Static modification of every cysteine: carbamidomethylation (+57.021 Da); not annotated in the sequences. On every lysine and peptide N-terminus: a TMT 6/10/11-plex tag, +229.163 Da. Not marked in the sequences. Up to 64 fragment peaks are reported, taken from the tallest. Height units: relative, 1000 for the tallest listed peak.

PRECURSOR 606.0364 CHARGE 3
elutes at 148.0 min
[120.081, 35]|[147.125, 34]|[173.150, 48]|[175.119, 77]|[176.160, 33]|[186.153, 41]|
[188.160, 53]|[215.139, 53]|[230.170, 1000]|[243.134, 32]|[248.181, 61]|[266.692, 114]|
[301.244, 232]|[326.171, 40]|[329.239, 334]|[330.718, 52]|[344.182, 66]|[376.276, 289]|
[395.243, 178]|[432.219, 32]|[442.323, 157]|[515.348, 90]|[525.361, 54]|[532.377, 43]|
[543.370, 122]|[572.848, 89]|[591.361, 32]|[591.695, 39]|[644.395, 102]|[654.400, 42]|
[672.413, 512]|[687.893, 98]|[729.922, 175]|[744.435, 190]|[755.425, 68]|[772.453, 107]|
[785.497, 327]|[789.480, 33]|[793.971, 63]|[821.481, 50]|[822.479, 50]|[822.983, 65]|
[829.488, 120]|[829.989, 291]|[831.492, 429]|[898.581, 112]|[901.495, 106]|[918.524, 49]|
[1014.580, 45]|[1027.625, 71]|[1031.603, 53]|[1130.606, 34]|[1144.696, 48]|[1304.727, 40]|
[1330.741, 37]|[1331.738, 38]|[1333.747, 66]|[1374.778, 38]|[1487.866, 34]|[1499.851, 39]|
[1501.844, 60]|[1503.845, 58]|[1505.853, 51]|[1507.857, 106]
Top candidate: VLTELLEQERK, probability 99%
Elemental formula: C75[13C]8H144N18[15N]2O24; Calculated monoisotopic mass: 1815.0871 Da; Intensity explained: 67%; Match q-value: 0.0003; Residues whose order the peaks leave open: Q8-E9
Identified fragments:
| m/z | ion |
|---|---|
| 230.170 | cleaved tag |
| 672.413 | b4+ |
| 329.239 | b1+ |
| 785.497 | b5+ |
| 376.276 | y1+ |
| 301.244 | a1+ |
| 744.435 | y10++ |
| 395.243 | y4++ |
| 442.323 | b2+ |
| 543.370 | b3+ |
| 266.692 | y2++ |
| 898.581 | b6+ |
| 772.453 | y4-NH3+ |
| 901.495 | y5-NH3+ |
| 644.395 | y3-NH3+ |
| 687.893 | y9++ |
| 515.348 | y2-NH3+ |
| 572.848 | y7++ |
| 1027.625 | b7+ |
| 344.182 | int. LTE |
| 525.361 | b3-H2O+ |
| 1031.603 | y6+ |
| 215.139 | int. LT |
| 918.524 | y5+ |
| 1144.696 | y7+ |
| 1014.580 | y6-NH3+ |
| 532.377 | y2+ |
| 654.400 | b4-H2O+ |
| 326.171 | int. LTE-H2O |
| 1374.778 | y9+ |
| 1487.866 | y10+ |
| 789.480 | y4+ |
| 243.134 | int. EL |

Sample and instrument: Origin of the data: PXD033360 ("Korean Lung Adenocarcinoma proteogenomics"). The sample material stems from Homo sapiens. The peptides come from proteins digested with trypsin. Instrument: Q Exactive, HCD.